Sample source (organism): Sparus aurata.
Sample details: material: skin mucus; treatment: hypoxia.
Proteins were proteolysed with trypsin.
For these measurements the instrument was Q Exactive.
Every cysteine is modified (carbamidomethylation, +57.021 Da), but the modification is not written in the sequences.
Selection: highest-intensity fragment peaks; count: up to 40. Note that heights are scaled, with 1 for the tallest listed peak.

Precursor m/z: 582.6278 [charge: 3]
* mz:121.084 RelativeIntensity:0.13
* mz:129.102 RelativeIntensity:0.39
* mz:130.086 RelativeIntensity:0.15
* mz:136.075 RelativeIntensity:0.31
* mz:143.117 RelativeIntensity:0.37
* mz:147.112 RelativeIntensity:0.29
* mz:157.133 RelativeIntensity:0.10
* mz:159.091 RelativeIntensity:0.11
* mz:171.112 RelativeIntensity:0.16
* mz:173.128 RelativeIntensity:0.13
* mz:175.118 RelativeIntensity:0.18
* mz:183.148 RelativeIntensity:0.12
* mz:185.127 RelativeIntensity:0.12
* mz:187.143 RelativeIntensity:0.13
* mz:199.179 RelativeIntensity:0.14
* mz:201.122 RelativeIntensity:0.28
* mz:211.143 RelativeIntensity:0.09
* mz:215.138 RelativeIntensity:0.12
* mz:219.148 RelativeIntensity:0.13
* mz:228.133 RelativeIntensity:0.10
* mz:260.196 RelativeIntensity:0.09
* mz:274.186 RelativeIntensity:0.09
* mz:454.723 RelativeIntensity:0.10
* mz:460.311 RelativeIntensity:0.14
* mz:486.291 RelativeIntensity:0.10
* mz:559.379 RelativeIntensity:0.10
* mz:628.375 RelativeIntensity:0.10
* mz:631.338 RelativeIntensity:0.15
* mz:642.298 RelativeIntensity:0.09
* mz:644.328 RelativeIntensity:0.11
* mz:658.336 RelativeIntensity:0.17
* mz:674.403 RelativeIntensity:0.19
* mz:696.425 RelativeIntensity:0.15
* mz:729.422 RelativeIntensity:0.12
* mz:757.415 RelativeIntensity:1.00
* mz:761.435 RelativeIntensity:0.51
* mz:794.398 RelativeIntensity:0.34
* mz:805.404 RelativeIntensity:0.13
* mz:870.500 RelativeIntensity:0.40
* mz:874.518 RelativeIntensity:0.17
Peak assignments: 147.112 = y1 +K; 794.398 = y7; 658.336 = b6; 805.404 = b7 +F; 129.102 = y1-H2O; 130.086 = y1-NH3
What it could be:
- KISAEEFFGDLNTFK (90%)
Elemental formula: C81H120N18O25 | Calculated monoisotopic mass: 1744.8672 Da | Source protein: Diaphanous related formin 1 (DIAPH1, A0A671UCZ0) | Protein positions: 1024-1038 | Measured neutral mass: 1744.862 Da